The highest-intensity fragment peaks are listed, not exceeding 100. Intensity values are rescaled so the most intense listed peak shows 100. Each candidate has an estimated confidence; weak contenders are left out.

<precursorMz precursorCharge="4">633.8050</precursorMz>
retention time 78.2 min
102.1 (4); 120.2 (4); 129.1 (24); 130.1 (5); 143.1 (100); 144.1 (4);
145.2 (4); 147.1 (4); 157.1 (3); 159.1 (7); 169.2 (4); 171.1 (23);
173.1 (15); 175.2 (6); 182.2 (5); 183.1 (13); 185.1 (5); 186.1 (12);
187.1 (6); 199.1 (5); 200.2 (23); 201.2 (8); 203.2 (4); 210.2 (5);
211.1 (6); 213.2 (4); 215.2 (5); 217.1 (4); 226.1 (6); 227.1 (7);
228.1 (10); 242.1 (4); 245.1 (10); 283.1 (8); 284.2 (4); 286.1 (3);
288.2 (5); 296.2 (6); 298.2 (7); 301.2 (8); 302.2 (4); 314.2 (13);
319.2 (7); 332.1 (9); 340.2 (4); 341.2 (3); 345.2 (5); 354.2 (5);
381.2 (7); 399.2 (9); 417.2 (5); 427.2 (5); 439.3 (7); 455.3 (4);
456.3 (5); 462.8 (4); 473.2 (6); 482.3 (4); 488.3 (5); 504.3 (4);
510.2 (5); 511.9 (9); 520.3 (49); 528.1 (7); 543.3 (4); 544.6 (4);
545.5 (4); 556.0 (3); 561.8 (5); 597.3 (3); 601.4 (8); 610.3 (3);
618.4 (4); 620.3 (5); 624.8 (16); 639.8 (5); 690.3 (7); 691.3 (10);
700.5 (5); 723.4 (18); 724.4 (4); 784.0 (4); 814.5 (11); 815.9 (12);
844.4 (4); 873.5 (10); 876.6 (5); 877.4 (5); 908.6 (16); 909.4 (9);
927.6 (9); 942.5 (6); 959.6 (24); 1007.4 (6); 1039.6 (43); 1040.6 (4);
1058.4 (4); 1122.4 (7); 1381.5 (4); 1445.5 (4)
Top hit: GIEDSLTADGKPLLDVW[Dioxidation]M[Oxidation]SHGDK (prob. 0.85); or another sequence or form (prob. 0.15)
Modified residues: dioxidation on W17 and oxidation on M18
Mass error: +2.3 ppm
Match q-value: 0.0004
Peak identities: a2+ (143.1), b10+ or y17++ (959.6), b2+ (171.1), y12++ (723.4), y7+ (908.6), y14++ (815.9), y15++ (873.5), y2-NH3+ (245.1), y7+ iso1 (909.4), y3+ (319.2), y4+ (456.3), y5+ (543.3), y1+ (147.1)

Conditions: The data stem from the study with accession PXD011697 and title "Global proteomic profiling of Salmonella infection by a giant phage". The biological source of the sample is Salmonella phage SPN3US. The sample: material: cells; medium: M9CA medium with glucose. The digest was prepared with trypsin. The instrument was Orbitrap Fusion Lumos. The fragment scans are low resolution (about ±0.5 m/z).